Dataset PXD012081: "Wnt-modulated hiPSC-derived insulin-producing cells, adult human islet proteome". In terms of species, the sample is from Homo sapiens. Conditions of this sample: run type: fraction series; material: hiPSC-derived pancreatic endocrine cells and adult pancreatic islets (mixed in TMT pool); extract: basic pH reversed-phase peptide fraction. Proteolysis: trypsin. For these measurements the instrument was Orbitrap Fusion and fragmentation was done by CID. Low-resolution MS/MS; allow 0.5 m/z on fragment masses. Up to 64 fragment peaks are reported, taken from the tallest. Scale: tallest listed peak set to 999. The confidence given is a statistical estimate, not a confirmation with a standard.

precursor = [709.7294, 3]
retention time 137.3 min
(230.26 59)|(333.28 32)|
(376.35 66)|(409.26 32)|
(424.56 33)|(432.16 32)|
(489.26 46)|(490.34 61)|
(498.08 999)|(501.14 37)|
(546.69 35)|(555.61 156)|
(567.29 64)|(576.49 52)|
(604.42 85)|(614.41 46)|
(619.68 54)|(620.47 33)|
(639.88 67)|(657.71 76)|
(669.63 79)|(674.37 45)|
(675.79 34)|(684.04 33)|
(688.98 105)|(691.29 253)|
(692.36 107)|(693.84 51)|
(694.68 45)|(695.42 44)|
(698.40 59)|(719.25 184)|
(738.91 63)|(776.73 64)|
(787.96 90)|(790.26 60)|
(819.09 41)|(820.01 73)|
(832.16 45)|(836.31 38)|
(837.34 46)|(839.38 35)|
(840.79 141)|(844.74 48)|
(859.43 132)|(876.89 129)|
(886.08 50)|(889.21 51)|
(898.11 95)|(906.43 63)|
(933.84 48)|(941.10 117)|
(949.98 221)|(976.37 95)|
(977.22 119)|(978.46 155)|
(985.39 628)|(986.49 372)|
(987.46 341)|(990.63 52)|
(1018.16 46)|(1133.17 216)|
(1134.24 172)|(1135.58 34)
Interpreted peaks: 498.08 (y4^2) | 691.29 (b4) | 719.25 (y8^2) | 555.61 (y5^2) | 840.79 (y10^2) | 876.89 (b11^2) | 692.36 (b4+i) | 604.42 (y11^3) | 669.63 (y7^2) | 376.35 (y1) | 776.73 (y9^2) | 567.29 (b8^2) | 490.34 (y2) | 790.26 (b5) | 576.49 (b3) | 674.37 (b4-NH3)
Peptide matches:
1) [TMT6plex]-SMQDVVEDFK[TMT6plex]NK[TMT6plex] - firm
PTMs: a TMT 6/10/11-plex tag on the N-terminus, a TMT 6/10/11-plex tag on K10 and a TMT 6/10/11-plex tag on K12; Calculated mass: 2126.1650 Da; Precursor mass error: +0.6 ppm; Backbone bonds with an ion: 9 of 11; Protein's organism: Homo sapiens; Neutral mass: 2126.166 Da; Order not shown by the fragments: V6-E7, F9-K10